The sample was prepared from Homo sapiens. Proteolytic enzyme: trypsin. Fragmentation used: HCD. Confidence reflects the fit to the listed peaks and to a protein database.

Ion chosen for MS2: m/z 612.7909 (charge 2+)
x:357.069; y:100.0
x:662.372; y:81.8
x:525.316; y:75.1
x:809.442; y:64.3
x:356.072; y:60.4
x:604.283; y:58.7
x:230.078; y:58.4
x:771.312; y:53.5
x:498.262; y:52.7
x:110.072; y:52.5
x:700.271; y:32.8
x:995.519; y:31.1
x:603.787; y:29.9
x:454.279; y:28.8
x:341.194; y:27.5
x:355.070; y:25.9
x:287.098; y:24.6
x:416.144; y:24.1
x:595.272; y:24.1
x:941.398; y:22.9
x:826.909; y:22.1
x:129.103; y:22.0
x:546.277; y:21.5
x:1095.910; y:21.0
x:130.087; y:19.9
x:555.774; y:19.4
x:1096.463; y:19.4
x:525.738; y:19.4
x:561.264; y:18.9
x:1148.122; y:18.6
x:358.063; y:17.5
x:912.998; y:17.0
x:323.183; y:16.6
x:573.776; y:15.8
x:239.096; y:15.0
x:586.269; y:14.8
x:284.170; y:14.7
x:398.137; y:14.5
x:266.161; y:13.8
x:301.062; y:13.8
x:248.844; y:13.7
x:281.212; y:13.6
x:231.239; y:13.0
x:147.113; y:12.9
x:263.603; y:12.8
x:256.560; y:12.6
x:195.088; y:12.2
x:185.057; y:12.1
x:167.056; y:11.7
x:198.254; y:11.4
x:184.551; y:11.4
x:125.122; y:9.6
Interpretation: DNGEFHALGHK (very high, 99%)
Modified residues: none
Elemental formula: C53H77N17O17
Bonds covered: 9 of 10
Species: Homo sapiens
Fragment ions:
ion	m/z
H immonium	110.072
y1-H2O+	129.103
y1-NH3+	130.087
y1+	147.113
int. GH	195.088
b2+	230.078
y2-H2O+	266.161
y2+	284.170
b3+	287.098
y6-NH3++	323.183
y3+	341.194
b4-H2O+	398.137
b4+	416.144
y4+	454.279
y9++	498.262
y5+	525.316
y10-H2O++	546.277
parent-H2O++	603.787
parent-NH3++	604.283
y6+	662.372
b6+	700.271
b7+	771.312
y7+	809.442
b9+	941.398
y9+	995.519